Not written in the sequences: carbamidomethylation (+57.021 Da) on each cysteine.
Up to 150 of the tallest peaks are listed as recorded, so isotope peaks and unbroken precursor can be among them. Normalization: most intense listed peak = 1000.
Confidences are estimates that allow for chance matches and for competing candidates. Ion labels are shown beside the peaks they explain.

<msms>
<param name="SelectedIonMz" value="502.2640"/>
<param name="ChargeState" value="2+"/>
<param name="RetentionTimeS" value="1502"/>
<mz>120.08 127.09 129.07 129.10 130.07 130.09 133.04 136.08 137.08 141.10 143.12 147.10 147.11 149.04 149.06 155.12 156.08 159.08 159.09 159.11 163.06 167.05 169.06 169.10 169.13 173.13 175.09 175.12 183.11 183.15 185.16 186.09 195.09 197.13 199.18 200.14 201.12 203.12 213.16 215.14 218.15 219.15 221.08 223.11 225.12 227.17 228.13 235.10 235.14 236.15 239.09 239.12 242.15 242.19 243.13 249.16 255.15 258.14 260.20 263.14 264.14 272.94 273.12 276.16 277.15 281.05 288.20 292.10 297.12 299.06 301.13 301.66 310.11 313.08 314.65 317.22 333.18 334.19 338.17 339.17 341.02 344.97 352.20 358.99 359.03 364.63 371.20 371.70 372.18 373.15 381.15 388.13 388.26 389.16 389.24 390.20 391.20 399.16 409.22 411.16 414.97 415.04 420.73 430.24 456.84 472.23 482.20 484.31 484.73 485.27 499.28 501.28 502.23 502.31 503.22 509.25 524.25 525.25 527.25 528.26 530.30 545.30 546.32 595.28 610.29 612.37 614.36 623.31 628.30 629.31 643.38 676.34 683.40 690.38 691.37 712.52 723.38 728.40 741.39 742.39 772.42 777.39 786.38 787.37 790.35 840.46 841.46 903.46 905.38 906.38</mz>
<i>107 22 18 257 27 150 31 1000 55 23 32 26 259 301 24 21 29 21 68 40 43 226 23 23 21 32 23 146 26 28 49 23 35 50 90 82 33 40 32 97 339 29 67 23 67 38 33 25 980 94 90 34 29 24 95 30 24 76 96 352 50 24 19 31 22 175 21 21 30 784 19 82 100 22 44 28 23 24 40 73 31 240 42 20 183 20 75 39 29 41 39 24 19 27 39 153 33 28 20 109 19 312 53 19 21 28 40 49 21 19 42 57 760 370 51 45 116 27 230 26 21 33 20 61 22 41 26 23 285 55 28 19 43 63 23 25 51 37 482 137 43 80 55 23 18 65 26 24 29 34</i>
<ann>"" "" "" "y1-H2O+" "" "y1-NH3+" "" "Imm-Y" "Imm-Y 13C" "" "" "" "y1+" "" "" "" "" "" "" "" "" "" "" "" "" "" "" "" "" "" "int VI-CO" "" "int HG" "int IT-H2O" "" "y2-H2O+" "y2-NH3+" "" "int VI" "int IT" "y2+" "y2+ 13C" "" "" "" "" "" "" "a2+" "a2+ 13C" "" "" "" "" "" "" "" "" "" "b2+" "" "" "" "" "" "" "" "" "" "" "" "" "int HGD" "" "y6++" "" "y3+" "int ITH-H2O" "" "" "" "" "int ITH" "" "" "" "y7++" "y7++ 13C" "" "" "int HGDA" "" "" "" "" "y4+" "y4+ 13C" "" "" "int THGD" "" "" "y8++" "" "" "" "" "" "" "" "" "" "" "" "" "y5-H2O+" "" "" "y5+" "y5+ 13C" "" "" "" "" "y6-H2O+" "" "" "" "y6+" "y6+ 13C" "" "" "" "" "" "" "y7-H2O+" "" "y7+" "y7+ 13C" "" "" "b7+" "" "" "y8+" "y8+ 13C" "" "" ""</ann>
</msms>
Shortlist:
1. YVITHGDAK, probability 99%
Bonds covered: 8 of 8 | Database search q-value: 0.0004 | Measured neutral mass: 1002.513 Da | Termini: one end was not made by the enzyme | Residues whose order the peaks leave open: none

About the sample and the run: The sample is from Mus musculus. Conditions of this sample: material: prostate tissue small extracellular vesicles; extract: ultracentrifugation with iodixanol density cushion. The proteins were cleaved with trypsin. MS/MS on Q Exactive HF, fragmentation by HCD.